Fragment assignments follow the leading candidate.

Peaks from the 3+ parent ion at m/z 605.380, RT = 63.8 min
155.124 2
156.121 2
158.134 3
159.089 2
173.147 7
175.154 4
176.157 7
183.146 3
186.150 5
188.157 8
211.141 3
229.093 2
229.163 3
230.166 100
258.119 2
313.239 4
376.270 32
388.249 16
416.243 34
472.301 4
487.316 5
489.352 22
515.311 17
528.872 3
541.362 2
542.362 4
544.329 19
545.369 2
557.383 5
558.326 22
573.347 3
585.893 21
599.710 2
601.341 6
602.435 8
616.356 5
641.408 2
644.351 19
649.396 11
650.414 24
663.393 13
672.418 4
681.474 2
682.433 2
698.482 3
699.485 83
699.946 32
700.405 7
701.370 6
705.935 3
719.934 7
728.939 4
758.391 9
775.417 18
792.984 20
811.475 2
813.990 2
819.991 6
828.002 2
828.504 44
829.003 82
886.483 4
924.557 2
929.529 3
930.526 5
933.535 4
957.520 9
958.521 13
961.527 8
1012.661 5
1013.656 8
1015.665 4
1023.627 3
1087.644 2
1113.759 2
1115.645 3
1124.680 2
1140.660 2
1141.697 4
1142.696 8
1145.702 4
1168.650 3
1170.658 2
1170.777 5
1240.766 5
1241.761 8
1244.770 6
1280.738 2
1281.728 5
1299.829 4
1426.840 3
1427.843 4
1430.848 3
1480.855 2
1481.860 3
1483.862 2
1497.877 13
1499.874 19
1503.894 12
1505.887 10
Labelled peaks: 376.270 [y1 +K[TMT6plex]] | 489.352 [y2 +L] | 602.435 [y3 +L] | 699.485 [y4 +P] | 528.872 [y5^2 +K[TMT6plex]] | 1113.759 [y6 +G] | 557.383 [y6^2] | 1170.777 [y7 +G] | 585.893 [y7^2] | 1299.829 [y8 +E] | 650.414 [y8^2] | 699.946 [y9^2 +V] | 416.243 [b1 +[TMT6plex]-W] | 515.311 [b2 +V] | 644.351 [b3 +E] | 701.370 [b4 +G] | 758.391 [b5 +G] | 1115.645 [b6 +K[TMT6plex]] | 558.326 [b6^2] | 663.393 [b8^2 +PL] | 719.934 [b9^2 +L] | 681.474 [y4-18] | 641.408 [y8-18^2] | 388.249 [a1] | 487.316 [a2] | 616.356 [a3] | 1087.644 [a6] | 183.146 [int(PL-28)] | 211.141 [int(PL)] | 472.301 [int(GGK[TMT6plex])] | 601.341 [int(EGGK[TMT6plex])] | 159.089 [imm(W)] | 230.166 [whole tag]
Candidate: [TMT6plex]-WVEGGK[TMT6plex]PLLK[TMT6plex]
Confidence: firm
PTMs: a TMT 6/10/11-plex tag on the N-terminus, a TMT 6/10/11-plex tag on K6 and a TMT 6/10/11-plex tag on K10; Formula: C78[13C]12H147N16[15N]3O19; Calculated monoisotopic mass: 1813.1434 Da; Share of listed intensity explained: 52%; Backbone bonds with an ion: 9 of 9; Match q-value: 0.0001; Protein match: Dedicator of cytokinesis protein 9 (Dock9, Q8BIK4); Position in protein: 812-821; Organism: Mus musculus; Measured neutral mass: 1813.118 Da; Order taken from the database: none

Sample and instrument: Organism: Mus musculus. Experimental condition: run type: fraction series; material: striatum; mixed conditions: vehicle + L-dopa and sitagliptin + L-dopa; fraction: fraction 01. The proteins underwent trypsin digestion. Peptides were fragmented with HCD and the spectra were recorded on Orbitrap Exploris 240.